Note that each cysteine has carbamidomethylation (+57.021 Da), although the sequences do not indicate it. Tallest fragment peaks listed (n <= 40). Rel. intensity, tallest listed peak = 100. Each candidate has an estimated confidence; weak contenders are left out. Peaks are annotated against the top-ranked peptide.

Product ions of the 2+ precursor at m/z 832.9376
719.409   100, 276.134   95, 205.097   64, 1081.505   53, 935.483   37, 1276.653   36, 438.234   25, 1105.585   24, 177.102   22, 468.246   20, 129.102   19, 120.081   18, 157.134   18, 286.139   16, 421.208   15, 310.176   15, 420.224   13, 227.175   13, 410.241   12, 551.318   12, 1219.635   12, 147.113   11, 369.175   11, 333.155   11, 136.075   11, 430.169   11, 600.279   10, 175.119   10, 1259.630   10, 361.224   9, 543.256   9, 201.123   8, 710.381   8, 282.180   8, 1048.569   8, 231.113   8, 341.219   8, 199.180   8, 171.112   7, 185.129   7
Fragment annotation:
* 147.11 = y1 +K
* 310.18 = y2 +Y
* 438.23 = y3 +Q
* 551.32 = y4 +I
* 719.41 = y6 +PA
* 935.48 = y8 +TD
* 468.25 = y8²⁺
* 1048.57 = y9 +L
* 1105.59 = y10 +G
* 1219.64 = y11 +N
* 1276.65 = y12 +G
* 205.10 = b2 +GF
* 276.13 = b3 +A
* 129.10 = y1-H2O
* 420.22 = y3-H2O
* 421.21 = y3-NH3
* 1259.63 = y12-NH3
* 543.26 = b6-NH3
* 600.28 = b7-NH3
* 177.10 = a2
* 157.13 = int(AI-CO)
* 171.11 = int(IG)
* 185.13 = int(AI)
* 282.18 = int(PAI)
* 410.24 = int(PAIQ)
* 120.08 = Imm-F
* 136.08 = Imm-Y
Best hit: GFAIGNGLTDPAIQYK
Probability: 99%
Alternative assignments: nothing close
Modified residues: none; Molecular formula: C76H117N19O23; Theoretical neutral mass: 1663.8570 Da; Backbone bonds with an ion: 12 of 15; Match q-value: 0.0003; Neutral mass: 1663.861 Da; Residues the ladder does not order: G1-F2, T9-D10, P11-A12

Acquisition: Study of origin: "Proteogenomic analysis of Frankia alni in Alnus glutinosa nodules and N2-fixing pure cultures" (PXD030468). Sample details: organism: Frankia alni; strain: ACN14a. Proteins were proteolysed with trypsin. The instrument was Q Exactive HF.